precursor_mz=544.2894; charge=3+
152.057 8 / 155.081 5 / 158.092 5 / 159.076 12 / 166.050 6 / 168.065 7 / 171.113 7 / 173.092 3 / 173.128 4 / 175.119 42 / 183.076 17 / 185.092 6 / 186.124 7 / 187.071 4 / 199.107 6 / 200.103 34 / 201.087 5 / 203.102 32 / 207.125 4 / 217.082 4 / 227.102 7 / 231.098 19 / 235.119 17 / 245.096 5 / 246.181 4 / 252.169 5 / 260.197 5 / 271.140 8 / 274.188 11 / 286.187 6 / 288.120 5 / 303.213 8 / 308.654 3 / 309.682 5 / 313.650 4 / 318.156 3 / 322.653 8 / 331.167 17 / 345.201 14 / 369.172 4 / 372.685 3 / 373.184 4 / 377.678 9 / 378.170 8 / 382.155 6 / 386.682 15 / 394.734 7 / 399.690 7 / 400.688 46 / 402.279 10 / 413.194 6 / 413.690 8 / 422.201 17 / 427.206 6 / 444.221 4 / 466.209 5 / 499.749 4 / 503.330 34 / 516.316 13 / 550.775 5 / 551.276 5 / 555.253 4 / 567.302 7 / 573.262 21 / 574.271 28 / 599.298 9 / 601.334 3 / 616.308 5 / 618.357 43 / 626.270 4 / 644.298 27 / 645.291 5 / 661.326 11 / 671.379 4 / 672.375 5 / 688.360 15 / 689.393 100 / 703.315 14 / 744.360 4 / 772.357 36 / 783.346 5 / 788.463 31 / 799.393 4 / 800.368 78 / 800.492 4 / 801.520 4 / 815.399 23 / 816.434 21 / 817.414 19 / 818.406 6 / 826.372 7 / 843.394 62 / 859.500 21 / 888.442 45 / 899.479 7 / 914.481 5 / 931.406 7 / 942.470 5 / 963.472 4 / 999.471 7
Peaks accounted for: 175.119: y1; 303.213: y2; 402.279: y3; 503.330: y4; 252.169: y4^2; 618.357: y5; 309.682: y5^2; 689.393: y6; 345.201: y6^2; 788.463: y7; 394.734: y7^2; 859.500: y8; 217.082: b2; 373.184: b3; 444.221: b4; 573.262: b5; 644.298: b6; 322.653: b6^2; 772.357: b7; 386.682: b7^2; 843.394: b8; 422.201: b8^2; 942.470: b9; 158.092: y1-NH3; 286.187: y2-NH3; 601.334: y5-NH3; 671.379: y6-H2O; 555.253: b5-H2O; 313.650: b6-H2O^2; 377.678: b7-H2O^2; 378.170: b7-NH3^2; 826.372: b8-NH3; 413.194: b8-H2O^2; 413.690: b8-NH3^2; 616.308: a6; 744.360: a7; 815.399: a8; 159.076: int(AD-CO); 171.113: int(AV); 173.092: int(AE-CO); 183.076: int(AE-H2O); 187.071: int(AD); 201.087: int(AE); 288.120: int(ADT)
Peptide call: TDRAEAQAVADTVKR
Probability: 0.99
Runners-up: n/a
Mods: none | Elemental formula: C66H115N23O25 | Precursor error: +1.8 ppm | Explained intensity: 51% | Bonds covered: 13 of 14 | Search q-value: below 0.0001 | Protein match: DNA mismatch repair protein MutL (mutL, Q5LN50) | Position in protein: 172-186 | Measured neutral mass: 1629.846 Da
Probable co-eluting peptide: AQAEGDIEVR/2 at m/z 544.27, with 200.103: b2; 271.140: b3; 274.188: y2; 516.316: y4; 688.360: y6; 888.442: y8

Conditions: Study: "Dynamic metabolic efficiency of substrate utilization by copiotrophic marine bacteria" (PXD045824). The study covers Alteromonas macleodii and Ruegeria pomeroyi DSS-3. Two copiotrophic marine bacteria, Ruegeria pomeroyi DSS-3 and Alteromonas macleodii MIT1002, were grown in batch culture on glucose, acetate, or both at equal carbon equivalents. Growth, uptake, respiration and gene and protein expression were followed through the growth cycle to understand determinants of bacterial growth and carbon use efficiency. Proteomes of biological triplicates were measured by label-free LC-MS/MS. Experimental condition: strain: DSS-3; material: cells; medium: glucose + acetate. Digestion protease: trypsin. Mass spectrometer: Orbitrap Fusion.